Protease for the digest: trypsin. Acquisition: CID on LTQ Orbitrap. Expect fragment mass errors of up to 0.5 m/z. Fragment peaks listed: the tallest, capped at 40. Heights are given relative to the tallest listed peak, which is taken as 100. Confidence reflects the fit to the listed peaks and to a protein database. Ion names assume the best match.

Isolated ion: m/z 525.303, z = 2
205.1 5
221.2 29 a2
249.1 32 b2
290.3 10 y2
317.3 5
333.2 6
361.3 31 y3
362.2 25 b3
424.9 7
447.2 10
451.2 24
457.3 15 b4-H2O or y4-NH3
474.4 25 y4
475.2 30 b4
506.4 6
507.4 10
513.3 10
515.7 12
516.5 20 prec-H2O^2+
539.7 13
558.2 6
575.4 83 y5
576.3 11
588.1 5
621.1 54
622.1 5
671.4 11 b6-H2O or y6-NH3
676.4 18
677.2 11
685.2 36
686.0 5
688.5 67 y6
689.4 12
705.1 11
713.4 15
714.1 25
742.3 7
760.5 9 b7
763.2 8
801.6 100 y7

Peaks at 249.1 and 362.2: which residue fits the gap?
gap=113.1; residue=leucine or isoleucine (L/I); residue mass=113.1

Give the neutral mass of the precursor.
The m/z less the proton mass (1.00728), all multiplied by 2, is 1048.591 Da.

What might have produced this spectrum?
  TFLITIADR (0.99)

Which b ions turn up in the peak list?
b2, b3, b4 and b7.

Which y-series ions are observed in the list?
y2, y3, y4, y5, y6 and y7.